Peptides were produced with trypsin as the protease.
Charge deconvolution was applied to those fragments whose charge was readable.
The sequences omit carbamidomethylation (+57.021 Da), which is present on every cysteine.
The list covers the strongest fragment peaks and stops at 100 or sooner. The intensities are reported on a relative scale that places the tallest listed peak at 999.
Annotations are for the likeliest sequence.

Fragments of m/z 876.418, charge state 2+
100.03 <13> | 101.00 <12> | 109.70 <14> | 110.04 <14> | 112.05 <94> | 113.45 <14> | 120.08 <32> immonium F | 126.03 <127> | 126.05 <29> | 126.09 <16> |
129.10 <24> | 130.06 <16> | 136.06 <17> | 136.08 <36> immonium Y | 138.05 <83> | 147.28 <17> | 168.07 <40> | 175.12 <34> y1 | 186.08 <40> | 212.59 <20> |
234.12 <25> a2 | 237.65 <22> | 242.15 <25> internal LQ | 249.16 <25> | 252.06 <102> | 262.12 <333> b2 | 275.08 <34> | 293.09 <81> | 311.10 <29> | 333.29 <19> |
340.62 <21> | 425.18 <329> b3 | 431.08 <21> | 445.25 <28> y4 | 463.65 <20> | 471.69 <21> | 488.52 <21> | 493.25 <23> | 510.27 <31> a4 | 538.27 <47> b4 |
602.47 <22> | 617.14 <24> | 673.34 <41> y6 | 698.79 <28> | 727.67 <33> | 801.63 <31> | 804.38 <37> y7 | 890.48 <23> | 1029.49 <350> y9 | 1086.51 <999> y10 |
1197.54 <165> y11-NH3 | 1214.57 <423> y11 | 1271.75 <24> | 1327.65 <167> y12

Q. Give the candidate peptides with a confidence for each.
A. FNYLQGPQMNNGNVR - confident, 99%

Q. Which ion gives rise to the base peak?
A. The peak at m/z 1086.51 belongs to y10, i.e. the last 10 residues (GPQMNNGNVR), charge 1+.

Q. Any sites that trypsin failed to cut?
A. None were missed.

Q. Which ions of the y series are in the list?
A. y1, y4, y6, y7, y9, y10, y11 and y12.